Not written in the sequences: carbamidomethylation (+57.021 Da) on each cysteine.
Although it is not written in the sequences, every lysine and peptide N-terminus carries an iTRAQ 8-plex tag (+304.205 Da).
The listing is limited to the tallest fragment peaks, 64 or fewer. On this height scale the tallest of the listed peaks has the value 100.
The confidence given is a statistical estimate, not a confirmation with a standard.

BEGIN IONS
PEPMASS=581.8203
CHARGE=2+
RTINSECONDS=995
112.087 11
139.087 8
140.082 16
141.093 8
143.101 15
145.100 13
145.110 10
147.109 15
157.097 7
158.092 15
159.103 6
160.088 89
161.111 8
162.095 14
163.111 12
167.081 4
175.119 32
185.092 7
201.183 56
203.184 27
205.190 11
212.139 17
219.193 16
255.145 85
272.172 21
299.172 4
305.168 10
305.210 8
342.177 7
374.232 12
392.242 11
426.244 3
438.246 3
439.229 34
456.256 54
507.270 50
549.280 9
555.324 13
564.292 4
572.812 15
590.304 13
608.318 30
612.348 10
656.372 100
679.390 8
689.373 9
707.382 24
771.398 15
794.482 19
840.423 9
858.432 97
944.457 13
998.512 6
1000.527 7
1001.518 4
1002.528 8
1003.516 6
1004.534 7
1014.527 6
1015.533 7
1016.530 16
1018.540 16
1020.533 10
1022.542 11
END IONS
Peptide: SDTVPSPR, probability 0.99
Modifications: only the fixed ones
Mass error: -3.1 ppm
Intensity explained: 48%
From protein: Fibronectin (FN1, P02751)
Taxon: Homo sapiens
Measured neutral mass: 1161.626 Da
Assignments:
112.087 R-NH3 immonium
157.097 internal PS-CO
158.092 y1-NH3
167.081 internal PS-H2O
175.119 y1
185.092 internal PS
255.145 y2-NH3
272.172 y2
305.210 intact tag
342.177 y3-NH3
392.242 b1
438.246 y4-H2O
439.229 y4-NH3
456.256 y4
507.270 b2
555.324 y5
572.812 precursor-H2O(2+)
590.304 b3-H2O
608.318 b3
656.372 y6
679.390 a4
689.373 b4-H2O
707.382 b4
771.398 y7

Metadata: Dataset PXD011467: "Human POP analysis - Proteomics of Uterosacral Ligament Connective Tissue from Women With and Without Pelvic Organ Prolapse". The biological source of the sample is Homo sapiens. Recorded for this sample: material: uterosacral ligament connective tissue. Proteins were digested with trypsin. The instrument used was Q Exactive.